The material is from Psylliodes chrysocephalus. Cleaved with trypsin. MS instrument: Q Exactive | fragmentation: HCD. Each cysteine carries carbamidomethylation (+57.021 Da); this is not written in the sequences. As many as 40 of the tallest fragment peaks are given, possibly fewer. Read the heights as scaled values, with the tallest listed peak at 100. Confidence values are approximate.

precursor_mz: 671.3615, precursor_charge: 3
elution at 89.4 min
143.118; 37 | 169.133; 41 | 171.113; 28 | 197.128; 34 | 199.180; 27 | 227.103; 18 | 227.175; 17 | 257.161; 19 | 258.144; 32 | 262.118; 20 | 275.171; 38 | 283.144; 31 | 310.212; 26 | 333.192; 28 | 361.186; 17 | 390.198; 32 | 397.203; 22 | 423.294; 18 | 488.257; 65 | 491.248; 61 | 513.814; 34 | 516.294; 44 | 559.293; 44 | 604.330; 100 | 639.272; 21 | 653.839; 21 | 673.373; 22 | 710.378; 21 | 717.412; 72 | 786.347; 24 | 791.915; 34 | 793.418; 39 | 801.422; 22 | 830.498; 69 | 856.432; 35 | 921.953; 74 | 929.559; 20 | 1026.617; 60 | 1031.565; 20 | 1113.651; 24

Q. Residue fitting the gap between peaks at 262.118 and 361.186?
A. The gap equals 99.068 and corresponds to valine (V), which has a residue mass of 99.068.

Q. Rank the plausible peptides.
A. FGGVYDFLSPVLILTDQK, 0.99

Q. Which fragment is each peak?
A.
604.330,y5
717.412,y6
830.498,y7
491.248,y4
1026.617,y9
169.133,internal PV-CO
275.171,y2
513.814,y9++
197.128,internal PV
390.198,y3
258.144,y2-NH3
333.192,a4
199.180,internal LI-CO
310.212,internal PVL
786.347,b7
1113.651,y10
639.272,b6
929.559,y8
262.118,b3
257.161,y2-H2O
423.294,internal PVLI
227.175,internal LI
361.186,b4

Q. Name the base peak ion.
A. The annotation at m/z 604.330 is y5, which stands for the last 5 residues (LTDQK), charge 1+.